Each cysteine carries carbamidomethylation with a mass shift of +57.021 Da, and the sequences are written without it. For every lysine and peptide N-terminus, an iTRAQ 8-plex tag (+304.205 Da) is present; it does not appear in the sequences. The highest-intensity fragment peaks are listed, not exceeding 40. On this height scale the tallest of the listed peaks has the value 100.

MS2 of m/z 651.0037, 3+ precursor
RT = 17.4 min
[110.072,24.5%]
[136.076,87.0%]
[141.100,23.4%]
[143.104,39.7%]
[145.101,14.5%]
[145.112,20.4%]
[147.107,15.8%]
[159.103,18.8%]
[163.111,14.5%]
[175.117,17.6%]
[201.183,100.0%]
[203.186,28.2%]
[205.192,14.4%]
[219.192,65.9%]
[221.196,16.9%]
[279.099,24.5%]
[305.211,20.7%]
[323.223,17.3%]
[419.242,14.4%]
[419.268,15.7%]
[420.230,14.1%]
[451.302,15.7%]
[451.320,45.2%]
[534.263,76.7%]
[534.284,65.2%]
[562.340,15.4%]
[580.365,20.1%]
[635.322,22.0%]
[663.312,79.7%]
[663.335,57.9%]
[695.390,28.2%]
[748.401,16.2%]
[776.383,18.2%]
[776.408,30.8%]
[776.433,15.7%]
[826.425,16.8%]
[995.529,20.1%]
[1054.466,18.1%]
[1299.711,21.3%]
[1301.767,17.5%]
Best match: NDEIYDAMDEK 90%
Elemental formula: C69[13C]14H131N19[15N]2O30S
Calculated monoisotopic mass: 1949.9502 Da
Intensity explained: 34%
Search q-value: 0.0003
Source protein: HIT domain-containing protein (Ahy_A01g004202, A0A445EV89)
Protein positions: 87-97
Measured neutral mass: 1949.989 Da
Annotation: 136.076 (immonium Y), 305.211 (tag ion), 451.320 (y1), 534.284 (b2), 562.340 (y2-H2O), 580.365 (y2), 635.322 (a3), 663.335 (b3), 695.390 (y3), 776.408 (b4), 826.425 (y4)

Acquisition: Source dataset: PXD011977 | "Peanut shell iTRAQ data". The biological source of the sample is Arachis hypogaea. The sample: run type: fraction series; material: shell; extract: high-pH reversed-phase peptide fraction; itraq channels: mixed treatment conditions. Digestion enzyme: trypsin. Instrument used: TripleTOF 5600.